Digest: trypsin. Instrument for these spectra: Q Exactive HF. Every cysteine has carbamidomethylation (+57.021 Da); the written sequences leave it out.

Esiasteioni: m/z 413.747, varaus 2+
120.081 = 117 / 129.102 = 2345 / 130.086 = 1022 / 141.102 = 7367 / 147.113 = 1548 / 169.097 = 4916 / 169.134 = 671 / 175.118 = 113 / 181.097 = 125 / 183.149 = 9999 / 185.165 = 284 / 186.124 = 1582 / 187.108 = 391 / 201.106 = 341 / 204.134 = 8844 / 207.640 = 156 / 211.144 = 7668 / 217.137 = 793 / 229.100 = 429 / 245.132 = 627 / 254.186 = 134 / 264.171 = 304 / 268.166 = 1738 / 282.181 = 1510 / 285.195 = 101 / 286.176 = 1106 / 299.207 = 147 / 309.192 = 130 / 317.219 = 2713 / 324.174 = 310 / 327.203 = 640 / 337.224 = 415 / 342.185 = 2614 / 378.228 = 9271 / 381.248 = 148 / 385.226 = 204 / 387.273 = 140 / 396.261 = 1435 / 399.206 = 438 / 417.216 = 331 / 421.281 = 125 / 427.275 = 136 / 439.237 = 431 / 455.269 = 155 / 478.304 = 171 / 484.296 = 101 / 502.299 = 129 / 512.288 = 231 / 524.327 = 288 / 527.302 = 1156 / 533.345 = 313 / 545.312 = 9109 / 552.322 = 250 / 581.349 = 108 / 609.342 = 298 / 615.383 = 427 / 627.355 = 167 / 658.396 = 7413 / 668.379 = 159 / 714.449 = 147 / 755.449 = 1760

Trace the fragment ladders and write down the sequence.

With a charge of 2+, the precursor at m/z 413.747 amounts to 825.479 Da as a neutral molecule.

y fragments, read from the C-terminus, starting with one water and one proton (19.018):
y1 147.113: +128.095 = K
y2 204.134: +57.021 = G
y3 317.219: +113.085 = L/I
y5 545.312: +228.093 = a gap that fits D + L/I, or E + V, or M + P, or N + N (order open)
y6 658.396: +113.084 = L/I
y7 755.449: +97.053 = P
Between the last y ion and the whole peptide (MH+): 71.04 = A

The b series goes from the N-terminus, and its starting value is a proton (1.007):
b2 169.097: +168.090 = a gap that fits A + P (order open)
b3 282.181: +113.084 = L/I

What the steps support is APL[228.093 Da]LGK; they leave the rest open. L stands for leucine or isoleucine, which have the same mass.

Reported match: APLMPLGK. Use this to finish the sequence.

228.093 = MP (calculated 228.093)
The whole peptide comes to 825.478 Da, against 825.479 measured.

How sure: 99%
Peak annotations:
147.113  y1
204.134  y2
317.219  y3
207.640  y4(2+)
545.312  y5
658.396  y6
755.449  y7
378.228  y7(2+)
169.097  b2
282.181  b3
129.102  y1-H2O
130.086  y1-NH3
186.124  y2-H2O
187.108  y2-NH3
299.207  y3-H2O
396.261  y4-H2O
264.171  b3-H2O
141.102  a2
254.186  a3
183.149  internal PL-CO
201.106  internal MP-CO
211.144  internal PL
217.137  internal LM-CO
229.100  internal MP
245.132  internal LM
268.166  internal PLG
342.185  internal PLM
399.206  internal MPLG
439.237  internal PLMP
455.269  internal LMPL
552.322  internal PLMPL
609.342  internal PLMPLG